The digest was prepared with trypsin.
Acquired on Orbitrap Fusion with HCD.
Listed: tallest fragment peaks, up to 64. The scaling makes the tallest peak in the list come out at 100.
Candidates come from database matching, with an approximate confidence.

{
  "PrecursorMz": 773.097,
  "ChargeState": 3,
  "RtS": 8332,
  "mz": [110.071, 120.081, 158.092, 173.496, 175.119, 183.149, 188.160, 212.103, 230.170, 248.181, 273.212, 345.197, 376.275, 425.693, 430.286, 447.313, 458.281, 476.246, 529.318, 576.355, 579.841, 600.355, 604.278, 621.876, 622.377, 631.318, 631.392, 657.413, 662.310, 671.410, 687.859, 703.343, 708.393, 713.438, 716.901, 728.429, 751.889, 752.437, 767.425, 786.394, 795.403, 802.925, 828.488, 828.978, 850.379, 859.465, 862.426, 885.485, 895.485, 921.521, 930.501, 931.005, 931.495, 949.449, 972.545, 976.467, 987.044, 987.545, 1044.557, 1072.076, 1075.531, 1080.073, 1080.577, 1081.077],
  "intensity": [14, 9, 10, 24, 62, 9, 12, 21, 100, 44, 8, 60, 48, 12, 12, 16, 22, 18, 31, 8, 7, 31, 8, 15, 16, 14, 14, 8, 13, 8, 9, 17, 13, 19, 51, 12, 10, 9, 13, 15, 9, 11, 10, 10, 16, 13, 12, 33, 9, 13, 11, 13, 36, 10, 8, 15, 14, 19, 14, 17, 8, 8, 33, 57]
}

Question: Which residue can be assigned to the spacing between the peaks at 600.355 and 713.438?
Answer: The interval measures 113.083 and matches leucine or isoleucine (L/I), residue mass 113.084.

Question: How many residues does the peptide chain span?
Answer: Residues: 18.

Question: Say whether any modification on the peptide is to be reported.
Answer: Yes. Modification entry: a TMT 6/10/11-plex tag on the N-terminus and a TMT 6/10/11-plex tag on K8.

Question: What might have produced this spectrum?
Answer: (+229.16)-DLAALGDK(+229.16)VNSLGETAER
Probability correct: 0.99

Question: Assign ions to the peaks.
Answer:
* 175.119 = y1 +R
* 476.246 = y4 +TAE
* 662.310 = y6 +GE
* 862.426 = y8 +SL
* 976.467 = y9 +N
* 1075.531 = y10 +V
* 716.901 = y11^2 +K(+229.16)
* 802.925 = y13^2 +GD
* 859.465 = y14^2 +L
* 930.501 = y16^2 +AA
* 987.044 = y17^2 +L
* 345.197 = b1 +(+229.16)-D
* 458.281 = b2 +L
* 529.318 = b3 +A
* 600.355 = b4 +A
* 713.438 = b5 +L
* 885.485 = b7 +GD
* 621.876 = b8^2 +K(+229.16)
* 671.410 = b9^2 +V
* 728.429 = b10^2 +N
* 828.488 = b12^2 +SL
* 921.521 = b14^2 +GE
* 1072.076 = b17^2 +TAE
* 158.092 = y1-NH3
* 708.393 = y11-NH3^2
* 430.286 = a2
* 767.425 = prec-NH3^3
* 230.170 = cleaved tag
* 622.377 = b8^2+i
* 931.005 = y16^2+i
* 987.545 = y17^2+i

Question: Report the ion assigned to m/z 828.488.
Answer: m/z 828.488 is identified as b12^2, representing the first 12 residues (DLAALGDKVNSL), charge 2+.

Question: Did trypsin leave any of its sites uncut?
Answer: 1, namely after K8.